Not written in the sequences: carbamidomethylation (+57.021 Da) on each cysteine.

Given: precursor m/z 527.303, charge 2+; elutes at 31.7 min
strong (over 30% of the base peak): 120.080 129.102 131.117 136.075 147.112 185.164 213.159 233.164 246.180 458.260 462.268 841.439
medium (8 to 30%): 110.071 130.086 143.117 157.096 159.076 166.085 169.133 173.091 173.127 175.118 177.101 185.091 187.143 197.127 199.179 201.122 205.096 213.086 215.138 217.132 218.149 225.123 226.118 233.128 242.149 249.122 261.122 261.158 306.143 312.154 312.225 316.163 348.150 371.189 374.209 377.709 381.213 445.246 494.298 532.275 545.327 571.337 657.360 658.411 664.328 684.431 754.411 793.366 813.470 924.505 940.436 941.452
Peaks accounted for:
mz,ion
147.112,y1
381.213,y3
494.298,y4
657.360,y5
754.411,y6
377.709,y6++
841.439,y7
213.159,b2
129.102,y1-H2O
130.086,y1-NH3
185.164,a2
374.209,int. PYL
445.246,int. PYLA
136.075,imm. Y
Proposed peptide: VLSPYLAYK
P(correct): 0.98
Modifications: none
Molecular formula: C52H80N10O13
Cleavages seen: 6 of 8
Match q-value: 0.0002
Order not fixed by the main ion series: V1-L2, A7-Y8

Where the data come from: Experimental condition: organism: human gut metagenome; material: feces (ex vivo cultured gut microbiota). The digest was prepared with trypsin. The mass spectrometer used was Orbitrap Exploris 480, with HCD as the fragmentation method.